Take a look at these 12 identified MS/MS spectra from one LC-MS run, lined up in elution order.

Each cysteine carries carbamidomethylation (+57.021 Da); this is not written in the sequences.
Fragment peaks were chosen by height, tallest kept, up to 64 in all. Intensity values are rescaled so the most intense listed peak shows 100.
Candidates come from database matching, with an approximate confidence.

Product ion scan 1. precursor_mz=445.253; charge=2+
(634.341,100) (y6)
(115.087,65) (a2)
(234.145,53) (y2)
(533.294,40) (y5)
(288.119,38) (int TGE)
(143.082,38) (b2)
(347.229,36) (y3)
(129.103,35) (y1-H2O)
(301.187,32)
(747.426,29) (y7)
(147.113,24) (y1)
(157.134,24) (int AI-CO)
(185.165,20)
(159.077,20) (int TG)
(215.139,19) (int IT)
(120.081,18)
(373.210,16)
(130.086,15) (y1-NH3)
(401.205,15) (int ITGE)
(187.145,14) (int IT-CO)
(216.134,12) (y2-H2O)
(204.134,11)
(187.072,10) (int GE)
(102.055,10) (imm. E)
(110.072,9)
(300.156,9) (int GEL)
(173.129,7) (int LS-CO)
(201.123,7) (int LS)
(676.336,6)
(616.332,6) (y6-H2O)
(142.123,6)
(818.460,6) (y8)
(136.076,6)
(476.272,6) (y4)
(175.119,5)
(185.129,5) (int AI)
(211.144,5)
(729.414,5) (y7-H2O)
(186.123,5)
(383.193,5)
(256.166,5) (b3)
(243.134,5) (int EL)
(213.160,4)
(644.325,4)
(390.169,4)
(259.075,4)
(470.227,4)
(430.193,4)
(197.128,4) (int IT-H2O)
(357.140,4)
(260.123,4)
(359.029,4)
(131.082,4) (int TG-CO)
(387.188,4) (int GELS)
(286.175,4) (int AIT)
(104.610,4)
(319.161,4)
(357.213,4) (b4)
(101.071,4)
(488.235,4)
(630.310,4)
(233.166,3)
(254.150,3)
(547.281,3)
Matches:
- AAITGELSK [99%]
Monoisotopic mass: 888.4916 Da; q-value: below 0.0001

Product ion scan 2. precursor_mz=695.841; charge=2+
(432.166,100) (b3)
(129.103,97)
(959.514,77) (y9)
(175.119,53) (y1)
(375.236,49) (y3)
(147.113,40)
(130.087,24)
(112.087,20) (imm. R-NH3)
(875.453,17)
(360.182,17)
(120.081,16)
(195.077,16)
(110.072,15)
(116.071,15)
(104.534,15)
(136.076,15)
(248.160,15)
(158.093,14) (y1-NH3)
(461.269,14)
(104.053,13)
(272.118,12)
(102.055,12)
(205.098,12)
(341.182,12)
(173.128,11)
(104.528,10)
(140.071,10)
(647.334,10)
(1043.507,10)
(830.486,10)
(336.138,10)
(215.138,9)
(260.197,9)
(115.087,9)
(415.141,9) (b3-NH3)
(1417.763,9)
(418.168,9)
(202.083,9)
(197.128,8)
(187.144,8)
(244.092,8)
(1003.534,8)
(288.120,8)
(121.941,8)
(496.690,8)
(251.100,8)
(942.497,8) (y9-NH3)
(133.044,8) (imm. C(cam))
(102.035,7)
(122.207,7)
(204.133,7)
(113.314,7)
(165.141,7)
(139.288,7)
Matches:
- RCDPATLSDSLR [90%]
Monoisotopic mass: 1389.6671 Da; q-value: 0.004

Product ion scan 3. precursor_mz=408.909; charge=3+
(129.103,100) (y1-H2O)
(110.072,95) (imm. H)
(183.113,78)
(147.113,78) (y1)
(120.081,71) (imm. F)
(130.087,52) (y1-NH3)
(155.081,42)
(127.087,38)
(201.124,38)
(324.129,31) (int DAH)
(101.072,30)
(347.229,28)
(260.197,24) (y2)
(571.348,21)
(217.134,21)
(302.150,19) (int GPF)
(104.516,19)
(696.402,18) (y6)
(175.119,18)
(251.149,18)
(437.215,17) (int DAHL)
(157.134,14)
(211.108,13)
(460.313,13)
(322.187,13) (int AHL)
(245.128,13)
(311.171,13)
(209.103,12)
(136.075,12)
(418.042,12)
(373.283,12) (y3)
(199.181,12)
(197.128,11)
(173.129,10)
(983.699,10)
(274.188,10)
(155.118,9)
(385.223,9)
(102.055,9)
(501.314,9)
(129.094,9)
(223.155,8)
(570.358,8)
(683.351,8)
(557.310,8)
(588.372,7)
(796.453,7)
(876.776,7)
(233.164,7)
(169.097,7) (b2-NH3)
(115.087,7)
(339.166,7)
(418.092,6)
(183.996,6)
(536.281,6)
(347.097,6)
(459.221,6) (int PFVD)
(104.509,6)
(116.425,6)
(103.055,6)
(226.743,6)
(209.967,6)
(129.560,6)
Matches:
- KGPFVDAHLIK [90%]
Monoisotopic mass: 1223.7026 Da; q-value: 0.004

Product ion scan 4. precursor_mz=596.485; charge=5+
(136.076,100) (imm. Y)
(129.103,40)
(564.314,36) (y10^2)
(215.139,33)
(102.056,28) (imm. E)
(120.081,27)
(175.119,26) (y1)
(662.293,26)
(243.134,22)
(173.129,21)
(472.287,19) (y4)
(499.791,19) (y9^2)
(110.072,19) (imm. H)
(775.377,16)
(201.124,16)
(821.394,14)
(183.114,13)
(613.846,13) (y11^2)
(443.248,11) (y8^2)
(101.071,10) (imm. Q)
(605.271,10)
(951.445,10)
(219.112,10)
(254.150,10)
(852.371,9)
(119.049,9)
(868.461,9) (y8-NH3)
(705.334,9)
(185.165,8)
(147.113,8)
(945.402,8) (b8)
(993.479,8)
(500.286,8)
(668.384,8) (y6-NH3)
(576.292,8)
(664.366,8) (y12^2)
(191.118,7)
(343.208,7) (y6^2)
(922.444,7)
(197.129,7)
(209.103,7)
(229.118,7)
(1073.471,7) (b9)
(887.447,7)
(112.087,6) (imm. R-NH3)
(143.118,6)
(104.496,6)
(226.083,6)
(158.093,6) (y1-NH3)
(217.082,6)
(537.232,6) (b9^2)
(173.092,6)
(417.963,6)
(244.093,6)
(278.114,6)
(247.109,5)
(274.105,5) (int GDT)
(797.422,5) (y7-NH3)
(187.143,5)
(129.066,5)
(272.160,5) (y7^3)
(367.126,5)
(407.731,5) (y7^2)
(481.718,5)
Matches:
- YKAHDESNQYNEGDTVEIAEGRPISR [90%]
Monoisotopic mass: 2977.3802 Da; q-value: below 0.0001

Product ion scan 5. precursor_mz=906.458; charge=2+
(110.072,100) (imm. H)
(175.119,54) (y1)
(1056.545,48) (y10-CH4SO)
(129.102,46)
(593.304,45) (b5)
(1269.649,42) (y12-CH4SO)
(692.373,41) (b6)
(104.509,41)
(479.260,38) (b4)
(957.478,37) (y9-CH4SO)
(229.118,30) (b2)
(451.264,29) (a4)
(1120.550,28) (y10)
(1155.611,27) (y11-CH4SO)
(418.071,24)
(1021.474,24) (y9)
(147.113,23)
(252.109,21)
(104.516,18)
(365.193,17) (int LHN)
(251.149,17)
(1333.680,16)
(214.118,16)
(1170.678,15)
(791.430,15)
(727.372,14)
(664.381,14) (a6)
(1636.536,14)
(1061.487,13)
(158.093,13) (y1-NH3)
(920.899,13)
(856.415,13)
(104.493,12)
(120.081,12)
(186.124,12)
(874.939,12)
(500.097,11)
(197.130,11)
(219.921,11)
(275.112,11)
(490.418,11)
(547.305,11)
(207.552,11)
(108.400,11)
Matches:
- VELHNVVTENGVAQM(ox)R [90%]
Monoisotopic mass: 1810.8996 Da; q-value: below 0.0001

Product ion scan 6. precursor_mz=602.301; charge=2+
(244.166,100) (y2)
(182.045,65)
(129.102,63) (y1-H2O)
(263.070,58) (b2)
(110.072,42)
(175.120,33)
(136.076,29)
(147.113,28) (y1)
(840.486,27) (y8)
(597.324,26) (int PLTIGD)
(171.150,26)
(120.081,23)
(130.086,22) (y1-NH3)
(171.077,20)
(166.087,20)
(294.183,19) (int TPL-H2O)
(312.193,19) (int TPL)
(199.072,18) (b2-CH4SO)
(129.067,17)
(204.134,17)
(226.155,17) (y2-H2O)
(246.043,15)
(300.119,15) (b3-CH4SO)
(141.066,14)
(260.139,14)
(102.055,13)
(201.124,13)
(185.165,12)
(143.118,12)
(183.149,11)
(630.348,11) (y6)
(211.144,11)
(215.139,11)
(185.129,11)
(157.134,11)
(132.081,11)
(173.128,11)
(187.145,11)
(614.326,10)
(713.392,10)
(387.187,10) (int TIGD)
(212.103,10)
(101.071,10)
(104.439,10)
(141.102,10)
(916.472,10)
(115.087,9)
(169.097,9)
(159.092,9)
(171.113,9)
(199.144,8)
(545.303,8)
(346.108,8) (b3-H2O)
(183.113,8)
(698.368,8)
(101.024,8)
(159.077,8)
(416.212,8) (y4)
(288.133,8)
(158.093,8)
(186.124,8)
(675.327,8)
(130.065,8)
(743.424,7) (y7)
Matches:
- DM(ox)TPLTIGDPK [99%]
Monoisotopic mass: 1202.5853 Da; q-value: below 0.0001

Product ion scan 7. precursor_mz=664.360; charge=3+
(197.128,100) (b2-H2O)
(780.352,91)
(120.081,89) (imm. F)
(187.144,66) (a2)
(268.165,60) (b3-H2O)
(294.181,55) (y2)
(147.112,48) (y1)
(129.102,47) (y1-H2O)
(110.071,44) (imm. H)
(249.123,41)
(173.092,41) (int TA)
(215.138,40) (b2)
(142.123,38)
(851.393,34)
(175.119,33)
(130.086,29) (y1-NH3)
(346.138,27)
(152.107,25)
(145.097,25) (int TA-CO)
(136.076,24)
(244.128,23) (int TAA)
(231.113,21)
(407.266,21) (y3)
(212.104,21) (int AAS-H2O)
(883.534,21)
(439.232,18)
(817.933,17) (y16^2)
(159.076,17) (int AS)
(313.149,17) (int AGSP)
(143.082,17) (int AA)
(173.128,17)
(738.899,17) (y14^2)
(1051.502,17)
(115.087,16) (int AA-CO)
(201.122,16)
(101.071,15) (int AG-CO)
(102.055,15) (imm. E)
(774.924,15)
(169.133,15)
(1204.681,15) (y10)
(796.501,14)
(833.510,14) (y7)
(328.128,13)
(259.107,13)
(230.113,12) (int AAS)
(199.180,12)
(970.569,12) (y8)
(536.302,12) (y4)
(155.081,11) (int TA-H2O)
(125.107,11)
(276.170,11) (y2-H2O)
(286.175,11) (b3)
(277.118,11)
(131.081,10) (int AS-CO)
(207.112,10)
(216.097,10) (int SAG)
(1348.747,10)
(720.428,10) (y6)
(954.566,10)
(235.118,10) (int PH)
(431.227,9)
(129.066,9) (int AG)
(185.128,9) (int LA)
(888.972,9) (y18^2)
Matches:
- LTAASAGAGSPHHLALELFK [99%]
Monoisotopic mass: 1990.0636 Da; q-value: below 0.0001
Probable co-eluting peptide: EFSLAPEDTYR, 2+, precursor 664.31. Ions: 175.12 -> y1, 277.12 -> b2, 439.23 -> y3, 780.35 -> y6, 851.39 -> y7, 1051.50 -> y9

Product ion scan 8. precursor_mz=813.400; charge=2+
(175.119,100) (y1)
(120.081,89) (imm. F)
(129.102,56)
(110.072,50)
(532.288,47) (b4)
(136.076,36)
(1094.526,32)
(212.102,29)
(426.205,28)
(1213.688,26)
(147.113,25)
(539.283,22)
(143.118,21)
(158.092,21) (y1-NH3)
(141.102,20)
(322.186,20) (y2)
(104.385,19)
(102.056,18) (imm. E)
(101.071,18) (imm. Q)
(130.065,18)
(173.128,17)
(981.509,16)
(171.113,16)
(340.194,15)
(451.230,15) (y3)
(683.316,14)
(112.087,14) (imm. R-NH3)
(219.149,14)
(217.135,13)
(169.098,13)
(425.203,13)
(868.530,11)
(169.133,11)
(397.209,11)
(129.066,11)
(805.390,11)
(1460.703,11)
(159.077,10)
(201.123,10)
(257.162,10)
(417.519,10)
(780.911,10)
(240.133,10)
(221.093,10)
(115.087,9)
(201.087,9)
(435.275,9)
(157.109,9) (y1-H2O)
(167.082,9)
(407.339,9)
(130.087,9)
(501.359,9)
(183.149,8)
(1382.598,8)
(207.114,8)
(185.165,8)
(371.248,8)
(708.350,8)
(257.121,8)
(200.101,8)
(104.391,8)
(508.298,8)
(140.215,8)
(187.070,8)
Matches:
- RFLDGQLTEDEFR [90%]
Monoisotopic mass: 1624.7845 Da; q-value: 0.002

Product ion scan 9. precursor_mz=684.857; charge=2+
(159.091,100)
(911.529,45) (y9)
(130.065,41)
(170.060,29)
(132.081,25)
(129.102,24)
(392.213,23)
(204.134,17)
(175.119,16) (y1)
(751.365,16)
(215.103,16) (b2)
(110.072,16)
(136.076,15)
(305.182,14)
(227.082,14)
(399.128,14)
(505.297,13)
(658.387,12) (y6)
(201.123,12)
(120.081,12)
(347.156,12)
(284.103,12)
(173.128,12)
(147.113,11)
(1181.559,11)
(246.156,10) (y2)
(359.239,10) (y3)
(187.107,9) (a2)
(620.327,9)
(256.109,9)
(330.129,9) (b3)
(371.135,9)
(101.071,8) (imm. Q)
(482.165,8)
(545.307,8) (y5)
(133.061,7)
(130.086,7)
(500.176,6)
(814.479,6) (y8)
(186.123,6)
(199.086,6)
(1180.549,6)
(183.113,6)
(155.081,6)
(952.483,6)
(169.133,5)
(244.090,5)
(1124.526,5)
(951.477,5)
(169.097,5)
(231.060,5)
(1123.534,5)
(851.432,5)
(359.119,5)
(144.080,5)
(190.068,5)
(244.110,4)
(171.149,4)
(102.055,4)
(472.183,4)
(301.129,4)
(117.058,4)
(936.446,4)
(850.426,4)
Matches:
- VDDQPGVLADIAR [99%]
Monoisotopic mass: 1367.7045 Da; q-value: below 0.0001
Probable co-eluting peptide: WGGDTVMDLSTGK, 2+, precursor 683.82. Ions: 147.11 -> y1, 204.13 -> y2, 244.11 -> b2, 301.13 -> b3, 305.18 -> y3, 392.21 -> y4, 505.30 -> y5, 620.33 -> y6, 751.37 -> y7, 951.48 -> y9, 1123.53 -> y11, 1180.55 -> y12

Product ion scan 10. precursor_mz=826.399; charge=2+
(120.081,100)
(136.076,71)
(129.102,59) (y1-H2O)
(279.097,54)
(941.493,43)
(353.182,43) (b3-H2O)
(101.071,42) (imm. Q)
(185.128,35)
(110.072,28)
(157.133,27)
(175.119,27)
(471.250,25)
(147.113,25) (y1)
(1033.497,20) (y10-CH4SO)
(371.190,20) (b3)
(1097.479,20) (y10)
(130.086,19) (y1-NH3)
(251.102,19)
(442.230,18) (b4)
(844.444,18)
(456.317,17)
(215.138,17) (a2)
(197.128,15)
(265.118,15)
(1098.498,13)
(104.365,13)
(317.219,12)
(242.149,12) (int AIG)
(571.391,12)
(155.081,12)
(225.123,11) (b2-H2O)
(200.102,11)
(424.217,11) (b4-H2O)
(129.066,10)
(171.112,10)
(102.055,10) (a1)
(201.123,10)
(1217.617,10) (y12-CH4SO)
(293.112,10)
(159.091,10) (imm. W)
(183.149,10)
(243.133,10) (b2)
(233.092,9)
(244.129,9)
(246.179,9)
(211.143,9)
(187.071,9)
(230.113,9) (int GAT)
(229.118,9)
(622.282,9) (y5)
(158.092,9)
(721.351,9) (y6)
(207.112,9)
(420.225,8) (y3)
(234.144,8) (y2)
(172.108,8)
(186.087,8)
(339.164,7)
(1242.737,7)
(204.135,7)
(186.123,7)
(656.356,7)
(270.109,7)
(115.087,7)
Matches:
- ELQAIGATM(ox)VSDWSK [99%]
Monoisotopic mass: 1650.7923 Da; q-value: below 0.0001

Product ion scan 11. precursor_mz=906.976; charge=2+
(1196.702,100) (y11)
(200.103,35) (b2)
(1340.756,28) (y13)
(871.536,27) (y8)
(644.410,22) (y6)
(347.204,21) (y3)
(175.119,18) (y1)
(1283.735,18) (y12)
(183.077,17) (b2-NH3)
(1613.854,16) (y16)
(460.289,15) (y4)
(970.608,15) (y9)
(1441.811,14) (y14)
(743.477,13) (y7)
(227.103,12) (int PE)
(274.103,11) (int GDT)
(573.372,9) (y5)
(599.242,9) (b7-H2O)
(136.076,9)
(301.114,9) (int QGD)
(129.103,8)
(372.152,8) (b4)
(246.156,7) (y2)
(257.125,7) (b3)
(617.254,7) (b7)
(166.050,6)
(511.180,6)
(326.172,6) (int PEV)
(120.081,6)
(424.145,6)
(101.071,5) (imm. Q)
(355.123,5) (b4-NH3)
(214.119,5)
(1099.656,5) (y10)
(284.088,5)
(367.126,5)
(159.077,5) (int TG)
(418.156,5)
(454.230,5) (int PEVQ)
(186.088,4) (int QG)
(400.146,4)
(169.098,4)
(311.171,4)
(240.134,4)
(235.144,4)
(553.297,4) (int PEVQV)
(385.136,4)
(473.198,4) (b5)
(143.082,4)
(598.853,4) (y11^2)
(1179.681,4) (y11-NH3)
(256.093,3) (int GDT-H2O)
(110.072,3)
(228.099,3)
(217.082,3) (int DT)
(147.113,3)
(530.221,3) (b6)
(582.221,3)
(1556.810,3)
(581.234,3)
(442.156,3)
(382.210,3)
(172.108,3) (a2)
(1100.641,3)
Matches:
- AQGDTGSPEVQVALLTAR [99%]
Monoisotopic mass: 1811.9377 Da; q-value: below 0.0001

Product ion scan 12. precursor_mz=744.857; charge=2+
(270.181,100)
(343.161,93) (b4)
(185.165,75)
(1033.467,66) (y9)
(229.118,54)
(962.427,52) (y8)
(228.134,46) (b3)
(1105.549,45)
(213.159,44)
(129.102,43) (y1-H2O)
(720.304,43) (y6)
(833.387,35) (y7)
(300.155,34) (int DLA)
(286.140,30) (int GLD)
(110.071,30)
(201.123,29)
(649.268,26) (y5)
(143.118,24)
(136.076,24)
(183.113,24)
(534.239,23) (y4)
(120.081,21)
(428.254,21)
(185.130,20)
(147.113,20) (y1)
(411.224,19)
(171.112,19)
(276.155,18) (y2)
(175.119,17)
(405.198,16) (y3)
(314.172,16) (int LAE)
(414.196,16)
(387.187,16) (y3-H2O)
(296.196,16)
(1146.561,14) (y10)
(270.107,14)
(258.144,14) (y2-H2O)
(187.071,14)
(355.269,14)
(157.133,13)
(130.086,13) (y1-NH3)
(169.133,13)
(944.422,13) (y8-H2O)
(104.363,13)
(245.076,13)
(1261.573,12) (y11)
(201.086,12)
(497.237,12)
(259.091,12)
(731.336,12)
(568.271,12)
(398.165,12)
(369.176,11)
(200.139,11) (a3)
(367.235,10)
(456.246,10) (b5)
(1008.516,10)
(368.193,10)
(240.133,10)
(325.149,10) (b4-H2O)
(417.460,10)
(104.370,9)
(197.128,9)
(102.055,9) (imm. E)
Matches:
- GGLDLAELADEEEK [99%]
Monoisotopic mass: 1487.6991 Da; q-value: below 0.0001

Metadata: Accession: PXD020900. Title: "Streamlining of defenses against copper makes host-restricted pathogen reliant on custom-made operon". Sample organism: Bordetella bronchiseptica. Sample details: material: cells; medium: Stainer-Scholte medium. The peptides come from proteins digested with trypsin. The instrument used was Q Exactive.